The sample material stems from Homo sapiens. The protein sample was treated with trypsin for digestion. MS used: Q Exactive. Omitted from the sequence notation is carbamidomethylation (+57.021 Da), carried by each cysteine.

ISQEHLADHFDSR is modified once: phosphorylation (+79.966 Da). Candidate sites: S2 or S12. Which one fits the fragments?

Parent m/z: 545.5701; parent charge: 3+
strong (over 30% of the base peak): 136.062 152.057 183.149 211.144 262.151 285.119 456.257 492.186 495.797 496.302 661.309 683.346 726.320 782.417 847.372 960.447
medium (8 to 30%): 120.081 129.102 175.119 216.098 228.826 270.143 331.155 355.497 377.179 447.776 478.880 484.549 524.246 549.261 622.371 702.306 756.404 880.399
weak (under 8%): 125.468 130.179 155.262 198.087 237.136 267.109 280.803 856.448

With the modification on S2 there is a fit to y2 at 262.151, y5 at 661.309 and y7 at 847.372; with it on S12 there is not. Position of the modification: S2. Written out: IS(+79.97)QEHLADHFDSR.

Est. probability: 0.99
Interpreted peaks: 120.081 = immonium F | 175.119 = y1 | 262.151 = y2 | 331.155 = y5 2+ | 377.179 = y3 | 524.246 = y4 | 549.261 = y9 2+ | 661.309 = y5 | 847.372 = y7 | 960.447 = y8